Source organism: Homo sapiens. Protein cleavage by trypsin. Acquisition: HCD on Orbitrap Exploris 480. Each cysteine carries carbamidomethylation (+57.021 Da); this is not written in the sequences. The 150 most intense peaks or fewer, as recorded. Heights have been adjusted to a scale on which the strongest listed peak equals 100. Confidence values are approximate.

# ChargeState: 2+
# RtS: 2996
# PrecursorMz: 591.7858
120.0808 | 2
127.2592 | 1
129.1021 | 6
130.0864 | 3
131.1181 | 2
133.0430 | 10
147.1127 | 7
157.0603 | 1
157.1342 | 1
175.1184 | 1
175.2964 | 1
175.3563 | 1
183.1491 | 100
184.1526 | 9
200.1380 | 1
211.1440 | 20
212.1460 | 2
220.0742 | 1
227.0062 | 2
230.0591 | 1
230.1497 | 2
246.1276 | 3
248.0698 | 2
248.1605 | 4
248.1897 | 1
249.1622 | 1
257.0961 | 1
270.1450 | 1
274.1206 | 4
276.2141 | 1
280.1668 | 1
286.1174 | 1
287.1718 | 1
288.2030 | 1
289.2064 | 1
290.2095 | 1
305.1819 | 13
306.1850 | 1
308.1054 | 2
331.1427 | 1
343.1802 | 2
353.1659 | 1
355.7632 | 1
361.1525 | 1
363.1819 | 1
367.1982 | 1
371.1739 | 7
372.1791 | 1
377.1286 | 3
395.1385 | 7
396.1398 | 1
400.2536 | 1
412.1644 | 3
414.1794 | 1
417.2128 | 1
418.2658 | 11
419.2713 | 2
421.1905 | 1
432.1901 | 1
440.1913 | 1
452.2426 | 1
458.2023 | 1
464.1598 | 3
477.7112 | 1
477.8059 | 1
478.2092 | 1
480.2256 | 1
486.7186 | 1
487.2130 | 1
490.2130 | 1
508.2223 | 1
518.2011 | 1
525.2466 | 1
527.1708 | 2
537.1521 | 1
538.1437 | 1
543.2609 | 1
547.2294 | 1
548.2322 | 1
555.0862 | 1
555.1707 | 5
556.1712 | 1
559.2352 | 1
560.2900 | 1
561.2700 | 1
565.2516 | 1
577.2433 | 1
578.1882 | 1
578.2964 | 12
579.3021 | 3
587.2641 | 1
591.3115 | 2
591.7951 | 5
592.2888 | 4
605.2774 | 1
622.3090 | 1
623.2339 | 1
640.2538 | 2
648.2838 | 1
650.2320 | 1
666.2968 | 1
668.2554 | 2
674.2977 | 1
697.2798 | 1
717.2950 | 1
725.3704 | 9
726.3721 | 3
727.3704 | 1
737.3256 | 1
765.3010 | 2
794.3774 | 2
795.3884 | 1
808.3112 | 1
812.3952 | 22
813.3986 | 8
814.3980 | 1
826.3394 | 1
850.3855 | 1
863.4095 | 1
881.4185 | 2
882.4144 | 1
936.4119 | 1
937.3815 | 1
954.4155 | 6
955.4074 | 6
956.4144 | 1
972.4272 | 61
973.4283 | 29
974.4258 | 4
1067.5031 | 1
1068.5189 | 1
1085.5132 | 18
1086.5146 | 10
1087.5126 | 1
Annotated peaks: 147.11 y1 +K, 248.16 y2 +T, 305.18 y3 +G, 418.27 y4 +L, 578.30 y5 +C, 725.37 y6 +F, 363.18 y6(2+), 812.40 y7 +S, 972.43 y8 +C, 486.72 y8(2+), 1085.51 y9 +I, 543.26 y9(2+), 211.14 b2 +PI, 371.17 b3 +C, 458.20 b4 +S, 605.28 b5 +F, 765.30 b6 +C, 129.10 y1-H2O, 130.09 y1-NH3, 230.15 y2-H2O, 287.17 y3-H2O, 400.25 y4-H2O, 560.29 y5-H2O, 561.27 y5-NH3, 794.38 y7-H2O, 954.42 y8-H2O, 477.71 y8-H2O(2+), 1067.50 y9-H2O, 353.17 b3-H2O, 440.19 b4-H2O, 587.26 b5-H2O, 183.15 a2, 343.18 a3, 220.07 internal CS-CO, 230.06 internal CS-H2O, 246.13 internal IC-CO, 248.07 internal CS, 274.12 internal IC, 308.11 internal FC, 331.14 internal CLG, 361.15 internal ICS, 377.13 internal CSF-H2O, 395.14 internal CSF, 421.19 internal FCL, 432.19 internal CLGT, 478.21 internal FCLG, 508.22 internal ICSF, 555.17 internal CSFC, 120.08 imm(F), 133.04 imm(C(cam)), 184.15 a2 M+1, 212.15 b2 M+1, 249.16 y2 M+1, 306.19 y3 M+1, 372.18 b3 M+1, 396.14 internal CSF M+1, 419.27 y4 M+1, 556.17 internal CSFC M+1, 579.30 y5 M+1, 726.37 y6 M+1, 727.37 y6 M+2, 813.40 y7 M+1, 814.40 y7 M+2, 973.43 y8 M+1, 974.43 y8 M+2, 1086.51 y9 M+1, 1087.51 y9 M+2
Plausible peptides: {"PICSFCLGTK": "99%"}
Error: -0.2 ppm; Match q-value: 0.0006; Measured neutral mass: 1181.557 Da